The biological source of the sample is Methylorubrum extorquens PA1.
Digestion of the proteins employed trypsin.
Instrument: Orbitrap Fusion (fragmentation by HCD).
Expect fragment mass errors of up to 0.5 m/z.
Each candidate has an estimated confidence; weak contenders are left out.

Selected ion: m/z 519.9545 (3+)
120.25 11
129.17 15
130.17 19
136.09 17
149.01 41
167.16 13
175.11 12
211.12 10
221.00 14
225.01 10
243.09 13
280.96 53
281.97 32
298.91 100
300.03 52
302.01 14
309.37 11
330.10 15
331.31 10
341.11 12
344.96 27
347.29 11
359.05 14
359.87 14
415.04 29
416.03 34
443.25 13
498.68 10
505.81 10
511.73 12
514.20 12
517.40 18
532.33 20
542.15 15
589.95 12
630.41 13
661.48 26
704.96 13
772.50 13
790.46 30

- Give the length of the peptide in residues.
  The peptide has 14 residues.

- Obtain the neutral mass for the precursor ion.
  1556.842 Da, i.e. (m/z − 1.00728) × 3.

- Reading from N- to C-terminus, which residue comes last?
  Residue: lysine (K).

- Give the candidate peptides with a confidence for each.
  NSQIVLIEESNLAK [secure, 99%]

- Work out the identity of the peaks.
  y(7) = 790.46, y(6) = 661.48, y(5) = 532.33, y(1)-NH3 = 130.17, b(5) = 542.15, y(1)-H2O = 129.17, b(3) = 330.10, b(4) = 443.25

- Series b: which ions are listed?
  b3, b4 and b5.